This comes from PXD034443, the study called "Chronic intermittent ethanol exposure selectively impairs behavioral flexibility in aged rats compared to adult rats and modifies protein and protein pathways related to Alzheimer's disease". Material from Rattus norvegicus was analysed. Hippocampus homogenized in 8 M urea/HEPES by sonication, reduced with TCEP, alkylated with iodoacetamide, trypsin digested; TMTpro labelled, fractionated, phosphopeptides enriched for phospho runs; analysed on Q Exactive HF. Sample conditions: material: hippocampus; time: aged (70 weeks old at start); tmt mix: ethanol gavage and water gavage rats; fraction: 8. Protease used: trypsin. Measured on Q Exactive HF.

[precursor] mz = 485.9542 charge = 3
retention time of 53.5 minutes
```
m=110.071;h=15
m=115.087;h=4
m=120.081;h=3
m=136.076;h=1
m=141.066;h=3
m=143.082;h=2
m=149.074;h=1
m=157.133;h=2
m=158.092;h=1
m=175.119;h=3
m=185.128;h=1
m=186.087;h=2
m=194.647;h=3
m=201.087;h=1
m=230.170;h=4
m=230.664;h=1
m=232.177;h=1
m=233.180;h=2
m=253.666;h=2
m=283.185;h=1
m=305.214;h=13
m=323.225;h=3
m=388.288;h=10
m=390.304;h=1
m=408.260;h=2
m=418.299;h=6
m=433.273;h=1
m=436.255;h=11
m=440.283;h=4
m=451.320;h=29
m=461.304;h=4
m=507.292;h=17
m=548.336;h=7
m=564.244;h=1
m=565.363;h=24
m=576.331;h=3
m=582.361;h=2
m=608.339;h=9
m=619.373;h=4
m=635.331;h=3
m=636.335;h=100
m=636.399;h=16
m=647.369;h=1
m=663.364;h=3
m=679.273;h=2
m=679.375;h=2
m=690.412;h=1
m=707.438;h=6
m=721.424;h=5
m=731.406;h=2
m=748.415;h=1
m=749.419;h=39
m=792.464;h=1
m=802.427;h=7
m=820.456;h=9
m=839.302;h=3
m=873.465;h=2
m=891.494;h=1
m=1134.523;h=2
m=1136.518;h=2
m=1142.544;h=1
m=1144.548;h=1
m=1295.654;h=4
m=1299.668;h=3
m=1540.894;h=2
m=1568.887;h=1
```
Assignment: [TMTpro]-MAELAANK[TMTpro] [99%]
Modifications: a TMTpro tag on the N-terminus and a TMTpro tag on K8 | Chemical formula: C51[13C]14H112N12[15N]4O18S | Monoisotopic mass: 1454.8412 Da | Precursor mass error: -0.3 ppm | Bond coverage: 7 of 7 | Protein's organism: Rattus norvegicus | Neutral mass: 1454.841 Da | Order taken from the database: none
Annotation:
451.320: y_1
565.363: y_2
283.185: y_2++
636.399: y_3
707.438: y_4
436.255: b_1
507.292: b_2
636.335: b_3
749.419: b_4
820.456: b_5
891.494: b_6
548.336: y_2-NH3
619.373: y_3-NH3
690.412: y_4-NH3
731.406: b_4-H2O
408.260: a_1
608.339: a_3
721.424: a_4
792.464: a_5
115.087: AA-CO internal
143.082: AA internal
157.133: LA-CO internal
158.092: AN-CO internal
185.128: LA internal
186.087: AN internal
201.087: AE internal
305.214: tag ion